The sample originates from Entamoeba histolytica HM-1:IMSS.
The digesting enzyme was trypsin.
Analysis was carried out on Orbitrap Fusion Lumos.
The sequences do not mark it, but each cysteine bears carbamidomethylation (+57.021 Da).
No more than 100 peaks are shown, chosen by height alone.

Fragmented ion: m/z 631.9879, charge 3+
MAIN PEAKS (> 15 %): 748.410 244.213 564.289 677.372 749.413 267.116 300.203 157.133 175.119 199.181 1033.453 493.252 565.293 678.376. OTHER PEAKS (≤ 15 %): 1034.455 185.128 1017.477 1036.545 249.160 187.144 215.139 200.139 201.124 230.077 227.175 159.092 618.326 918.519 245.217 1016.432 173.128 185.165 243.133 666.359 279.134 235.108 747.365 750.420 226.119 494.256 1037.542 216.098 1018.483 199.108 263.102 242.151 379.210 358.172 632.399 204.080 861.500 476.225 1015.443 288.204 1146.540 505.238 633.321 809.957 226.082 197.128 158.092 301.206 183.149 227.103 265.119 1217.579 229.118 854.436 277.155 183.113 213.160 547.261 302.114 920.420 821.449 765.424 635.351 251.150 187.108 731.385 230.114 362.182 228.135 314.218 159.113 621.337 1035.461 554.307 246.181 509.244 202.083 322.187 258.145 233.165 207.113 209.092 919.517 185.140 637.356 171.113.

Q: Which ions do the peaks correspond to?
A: IA-CO internal = 157.13, y1-NH3 = 158.09, GI internal = 171.11, y1 = 175.12, IA internal = 185.13, ND-CO internal = 202.08, LE-CO internal = 215.14, b2-NH3 = 226.12, ND internal = 230.08, DF-CO internal = 235.11, GIA internal = 242.15, LE internal = 243.13, DF internal = 263.10, y2 = 322.19, b3 = 358.17, y3-NH3 = 362.18, y3 = 379.21, y4-NH3 = 476.23, y4 = 493.25, y4 isotope = 494.26, b4 = 505.24, y5-NH3 = 547.26, y5 = 564.29, y5 isotope = 565.29, b5 = 618.33, y6 = 677.37, y6 isotope = 678.38, y7-NH3 = 731.39, b6 = 747.37, y7 = 748.41, y7 isotope = 749.41, y7 2nd isotope = 750.42, y8 = 861.50, y9 = 918.52, y9 isotope = 919.52, b9-H2O = 1015.44, b9-NH3 = 1016.43, b9 = 1033.45, b9 isotope = 1034.46, b9 2nd isotope = 1035.46, b10 = 1146.54, b11 = 1217.58

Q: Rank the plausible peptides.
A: NKDFLENDGIAIANGFR
Conf.: 0.99

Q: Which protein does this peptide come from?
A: Iron hydrogenase, putative (EHI_159640, C4LX44), residues 290 to 306.

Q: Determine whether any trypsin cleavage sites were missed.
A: missed=1; after K2.

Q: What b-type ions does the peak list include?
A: b3, b4, b5, b6, b9, b10 and b11.